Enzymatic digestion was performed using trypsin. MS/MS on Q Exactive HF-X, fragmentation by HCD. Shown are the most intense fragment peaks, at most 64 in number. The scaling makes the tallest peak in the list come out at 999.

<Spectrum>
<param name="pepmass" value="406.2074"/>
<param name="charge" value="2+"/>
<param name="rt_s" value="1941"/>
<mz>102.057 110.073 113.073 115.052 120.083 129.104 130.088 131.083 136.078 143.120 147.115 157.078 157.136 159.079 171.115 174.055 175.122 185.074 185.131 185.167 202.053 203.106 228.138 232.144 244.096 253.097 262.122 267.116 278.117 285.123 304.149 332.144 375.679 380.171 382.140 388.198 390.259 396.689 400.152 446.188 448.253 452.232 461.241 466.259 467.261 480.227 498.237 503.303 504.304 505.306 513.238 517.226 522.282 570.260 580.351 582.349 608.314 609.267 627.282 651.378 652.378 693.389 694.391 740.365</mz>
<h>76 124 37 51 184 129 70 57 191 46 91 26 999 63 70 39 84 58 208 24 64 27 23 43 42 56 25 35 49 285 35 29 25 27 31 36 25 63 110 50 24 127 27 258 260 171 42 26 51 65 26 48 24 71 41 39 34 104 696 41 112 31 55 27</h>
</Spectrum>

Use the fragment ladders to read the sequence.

For the precursor at m/z 406.2074 in charge state 2+, the neutral mass is 810.400 Da.

Here is the y series, read from the C-terminus and starting from water plus a proton (19.018):
y2 285.123: +266.105 = perhaps E + H (order unknown)
y3 400.152: +115.029 = D
y4 513.238: +113.086 = L/I
y5 570.260: +57.022 = G
y6 627.282: +57.022 = G
y7 740.365: +113.083 = L/I
From the final y ion to the whole peptide (MH+): 71.04 = A

From these steps alone: ALGGLD(266.105 Da). Each L may be isoleucine.

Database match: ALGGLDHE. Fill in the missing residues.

266.105: HE, 266.102 by calculation
Its calculated mass is 810.387 Da, and the precursor gives 810.400.

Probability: 99%
Identified fragments: 102.057 immonium E; 110.073 immonium H; 115.052 internal-GG; 143.120 internal-LG-CO; 157.136 a2; 171.115 internal-LG; 185.131 b2; 228.138 internal-LGG; 253.097 internal-DH; 267.116 y2-H2O; 285.123 y2; 382.140 y3-H2O; 400.152 y3; 513.238 y4; 570.260 y5; 609.267 y6-H2O; 627.282 y6; 740.365 y7